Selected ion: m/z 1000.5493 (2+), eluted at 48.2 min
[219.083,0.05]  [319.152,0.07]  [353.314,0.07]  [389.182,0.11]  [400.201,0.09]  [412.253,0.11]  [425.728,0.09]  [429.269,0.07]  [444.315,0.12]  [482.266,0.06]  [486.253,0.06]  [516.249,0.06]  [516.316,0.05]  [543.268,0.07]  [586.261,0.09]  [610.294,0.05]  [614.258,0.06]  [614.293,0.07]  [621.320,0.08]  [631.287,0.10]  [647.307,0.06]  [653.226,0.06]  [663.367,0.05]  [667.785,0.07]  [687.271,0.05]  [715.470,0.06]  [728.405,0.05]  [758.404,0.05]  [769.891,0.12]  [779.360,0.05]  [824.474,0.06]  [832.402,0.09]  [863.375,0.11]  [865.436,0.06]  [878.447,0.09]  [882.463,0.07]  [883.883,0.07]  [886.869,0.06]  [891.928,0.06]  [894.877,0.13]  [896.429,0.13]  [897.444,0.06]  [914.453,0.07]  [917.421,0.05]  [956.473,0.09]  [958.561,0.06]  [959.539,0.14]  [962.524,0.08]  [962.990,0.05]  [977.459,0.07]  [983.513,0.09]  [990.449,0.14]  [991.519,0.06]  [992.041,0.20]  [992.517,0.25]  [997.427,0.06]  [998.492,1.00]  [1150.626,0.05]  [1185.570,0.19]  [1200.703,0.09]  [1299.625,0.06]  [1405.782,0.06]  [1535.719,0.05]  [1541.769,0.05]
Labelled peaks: 444.315 -> y4 | 715.470 -> y7 +GTI | 959.539 -> y9 +DE | 1200.703 -> y11 +LK | 896.429 -> b8-NH3 | 769.891 -> b14-H2O++ | 992.041 -> precursor-NH3++
Candidates, best first:
1. LNLSENELKDEGTILIAK: tentative
Neutral mass: 1999.084 Da

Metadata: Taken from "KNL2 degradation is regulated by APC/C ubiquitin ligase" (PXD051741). Sample species: Arabidopsis thaliana. Experimental condition: extract: IgG bead affinity purification, in-gel tryptic digest. For digestion, trypsin was used. Instrument | maXis.